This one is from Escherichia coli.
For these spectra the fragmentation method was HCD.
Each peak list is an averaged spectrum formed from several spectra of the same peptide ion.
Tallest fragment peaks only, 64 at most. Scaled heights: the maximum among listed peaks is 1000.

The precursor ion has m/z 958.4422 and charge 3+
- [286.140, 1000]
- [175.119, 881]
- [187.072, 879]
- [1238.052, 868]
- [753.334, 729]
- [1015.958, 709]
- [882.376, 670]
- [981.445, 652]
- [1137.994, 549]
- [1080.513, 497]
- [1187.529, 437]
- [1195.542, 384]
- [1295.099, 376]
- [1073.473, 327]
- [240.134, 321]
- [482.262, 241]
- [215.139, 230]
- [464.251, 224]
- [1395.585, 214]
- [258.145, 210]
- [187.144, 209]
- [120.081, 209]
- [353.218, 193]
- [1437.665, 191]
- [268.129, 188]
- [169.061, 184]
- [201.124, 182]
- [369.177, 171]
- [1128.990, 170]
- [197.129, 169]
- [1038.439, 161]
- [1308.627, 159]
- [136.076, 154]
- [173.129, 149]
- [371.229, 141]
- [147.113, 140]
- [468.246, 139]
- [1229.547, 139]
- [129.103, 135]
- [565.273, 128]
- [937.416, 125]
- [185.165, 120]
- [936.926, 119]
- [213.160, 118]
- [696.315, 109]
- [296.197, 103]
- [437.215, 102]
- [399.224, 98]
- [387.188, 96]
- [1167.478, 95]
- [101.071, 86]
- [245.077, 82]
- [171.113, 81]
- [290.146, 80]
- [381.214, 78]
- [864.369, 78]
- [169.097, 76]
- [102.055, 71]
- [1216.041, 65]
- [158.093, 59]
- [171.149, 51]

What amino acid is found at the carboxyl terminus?
Arginine (R).

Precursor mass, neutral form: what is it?
First m/z − 1.00728, then × 3: 2872.305 Da.

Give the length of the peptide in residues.
26 residues long.

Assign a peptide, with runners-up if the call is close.
EGVITVEDGTGLQDELDVVEGMQFDR + a sodium ion in place of a proton (+21.982 Da) (site open)
Chance of being right: 99%
Other possibilities: n/a

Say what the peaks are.
ion	m/z
imm Q	101.071
a1	102.055
imm F	120.081
y1-NH3	158.093
b2-H2O	169.061
internal-GL	171.113
internal-TV-CO	173.129
y1	175.119
internal-VI-CO	185.165
b2	187.072
internal-IT-CO	187.144
internal-IT-H2O	197.129
internal-TV	201.124
internal-VI	213.160
internal-IT	215.139
internal-ED	245.077
a3	258.145
b3-H2O	268.129
b3	286.140
y2	290.146
a4	371.229
b4-H2O	381.214
b4	399.224
y3	437.215
b5-H2O	482.262
y4	565.273
y5	696.315
y6	753.334
y7-H2O	864.369
y7	882.376
y16(2+)	936.926
y16(2+) 13C	937.416
y8	981.445
y18(2+)	1015.958
y19(2+)	1073.473
y9	1080.513
y20-H2O(2+)	1128.990
y20(2+)	1137.994
y21(2+)	1187.529
y10	1195.542
y22-NH3(2+)	1229.547
y22(2+)	1238.052
y11	1308.627
y12	1437.665

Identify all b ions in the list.
b2, b3 and b4.